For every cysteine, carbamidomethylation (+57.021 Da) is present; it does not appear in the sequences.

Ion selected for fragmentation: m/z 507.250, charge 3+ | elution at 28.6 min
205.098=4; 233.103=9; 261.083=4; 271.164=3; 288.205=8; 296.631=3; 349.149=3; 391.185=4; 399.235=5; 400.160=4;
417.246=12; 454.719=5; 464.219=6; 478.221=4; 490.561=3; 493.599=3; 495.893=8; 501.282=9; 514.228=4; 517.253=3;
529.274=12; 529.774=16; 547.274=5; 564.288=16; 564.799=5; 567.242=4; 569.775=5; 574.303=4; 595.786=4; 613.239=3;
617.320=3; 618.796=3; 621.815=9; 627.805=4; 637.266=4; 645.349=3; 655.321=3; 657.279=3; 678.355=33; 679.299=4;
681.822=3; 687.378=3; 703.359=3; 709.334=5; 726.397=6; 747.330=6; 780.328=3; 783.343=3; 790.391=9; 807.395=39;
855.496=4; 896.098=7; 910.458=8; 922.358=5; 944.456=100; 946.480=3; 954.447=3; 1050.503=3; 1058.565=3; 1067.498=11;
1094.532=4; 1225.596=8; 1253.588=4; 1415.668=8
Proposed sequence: NYNAIHENFEIR (confidence 99%)
PTMs: none | Molecular formula: C67H98N20O21 | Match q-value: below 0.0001 | Order not fixed by the main ion series: N8-F9, I11-R12
Assignments:
261.083,b2-NH3
288.205,y2
349.149,int YNA
399.235,y3-H2O
417.246,y3
464.219,y7-NH3²⁺
529.274,y8²⁺
529.774,y8²⁺+i
564.799,y9²⁺
621.815,y10²⁺
678.355,y5
703.359,y11²⁺
807.395,y6
944.456,y7
1225.596,y10-NH3

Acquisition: The sample comes from Flavobacterium johnsoniae. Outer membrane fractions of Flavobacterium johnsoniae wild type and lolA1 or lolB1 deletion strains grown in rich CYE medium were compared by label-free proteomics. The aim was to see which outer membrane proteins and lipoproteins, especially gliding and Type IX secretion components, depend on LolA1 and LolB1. The proteins underwent trypsin digestion. Instrument: timsTOF Pro.